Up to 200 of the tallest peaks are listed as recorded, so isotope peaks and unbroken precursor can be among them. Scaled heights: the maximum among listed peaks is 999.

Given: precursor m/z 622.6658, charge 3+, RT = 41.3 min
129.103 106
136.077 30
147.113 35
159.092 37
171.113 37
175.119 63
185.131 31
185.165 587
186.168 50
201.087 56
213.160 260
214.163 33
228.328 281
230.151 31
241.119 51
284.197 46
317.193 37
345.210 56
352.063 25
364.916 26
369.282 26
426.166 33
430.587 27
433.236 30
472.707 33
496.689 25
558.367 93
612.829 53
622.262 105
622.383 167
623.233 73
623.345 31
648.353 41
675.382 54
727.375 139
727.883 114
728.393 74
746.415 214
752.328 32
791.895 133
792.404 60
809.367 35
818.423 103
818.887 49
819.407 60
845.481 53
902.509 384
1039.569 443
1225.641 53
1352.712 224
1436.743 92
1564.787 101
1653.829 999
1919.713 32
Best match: VIAETGAGQHGVASATVAAR, probability 99%
Modifications: none; Monoisotopic mass: 1864.9755 Da; Precursor mass error: +0.0 ppm; Explained intensity: 71%; Bonds covered: 13 of 19; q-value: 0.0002; Taxon: Kingella kingae; Residues whose order the peaks leave open: V1-I2, G8-Q9, S14-V17
Annotated peaks:
171.11: internal-VA
175.12: y1
185.17: a2
186.17: a2 iso1
201.09: internal-AE
213.16: b2
214.16: b2 iso1
284.20: b3
317.19: y3
612.83: y13++
648.35: y14++
675.38: y7
727.38: y16++
727.88: y16++ iso1
746.42: y8
791.90: y17++
818.42: y18-H2O++
845.48: y9
902.51: y10
1039.57: y11
1352.71: y15
1436.74: y16-NH3
1564.79: y17-H2O
1653.83: y18

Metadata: Taxonomy: Kingella kingae PYKK081. Sample conditions: strain: KK03; genotype: wild type; material: purified type IV pili; medium: chocolate agar. Peptides were generated by digestion with trypsin. The instrument was Orbitrap Exploris 480.